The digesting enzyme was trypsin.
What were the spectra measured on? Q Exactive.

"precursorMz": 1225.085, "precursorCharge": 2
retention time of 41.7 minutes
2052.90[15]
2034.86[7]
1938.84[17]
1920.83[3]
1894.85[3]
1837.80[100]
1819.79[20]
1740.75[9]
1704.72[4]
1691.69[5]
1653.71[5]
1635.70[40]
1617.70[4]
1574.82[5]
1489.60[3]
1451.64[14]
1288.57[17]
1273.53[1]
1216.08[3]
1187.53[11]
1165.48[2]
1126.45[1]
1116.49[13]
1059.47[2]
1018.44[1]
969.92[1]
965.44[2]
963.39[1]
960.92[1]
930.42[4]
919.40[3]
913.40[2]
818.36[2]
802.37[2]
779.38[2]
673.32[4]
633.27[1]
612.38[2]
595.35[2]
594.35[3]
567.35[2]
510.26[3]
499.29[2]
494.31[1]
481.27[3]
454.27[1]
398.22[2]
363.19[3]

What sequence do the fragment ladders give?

At charge 2+, a precursor m/z of 1225.085 gives a neutral mass of 2448.155 Da.

y ladder from the C-terminus, baseline water + proton = 19.018:
y? 363.19: +344.17 = an open gap
y? 510.26: +147.07 = F
y? 673.32: +163.06 = Y
y? 802.37: +129.05 = E
y? 930.42: +128.05 = Q
y? 1059.47: +129.05 = E
y? 1116.49: +57.02 = G
y? 1187.53: +71.04 = A
y? 1288.57: +101.04 = T
y? 1451.64: +163.07 = Y
y? 1653.71: +202.07 = tentatively A + M, or D + S, order unknown
y? 1740.75: +87.04 = S
y? 1837.80: +97.05 = P
y? 1938.84: +101.04 = T
y? 2052.90: +114.06 = N
From the last y ion to the whole peptide (MH+): 396.26 = an open gap

Partial sequence: [396.26 Da]NTPS[202.07 Da]YTAGEQEYF[344.17 Da].

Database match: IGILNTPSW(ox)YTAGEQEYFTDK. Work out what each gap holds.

396.26: IGIL, 396.274 by calculation
202.07: W(ox), 202.074 by calculation
344.17: TDK, 344.170 by calculation
Peptide mass: 2448.149 Da (calculated).

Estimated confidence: probable
Fragment assignments: {"y3": 363.19, "y4": 510.26, "b6-H2O": 594.35, "b6-NH3": 595.35, "b6": 612.38, "y5": 673.32, "y6": 802.37, "y13-H2O++": 818.36, "y7-NH3": 913.40, "y15++": 919.40, "y7": 930.42, "y16-H2O++": 960.92, "y16++": 969.92, "y17-NH3++": 1018.44, "y8": 1059.47, "y9": 1116.49, "y10": 1187.53, "precursor-H2O++": 1216.08, "y11": 1288.57, "y12": 1451.64, "y13-H2O": 1635.70, "y13": 1653.71, "y14": 1740.75, "y15-H2O": 1819.79, "y15": 1837.80, "y16-H2O": 1920.83, "y16": 1938.84, "y17-H2O": 2034.86, "y17": 2052.90}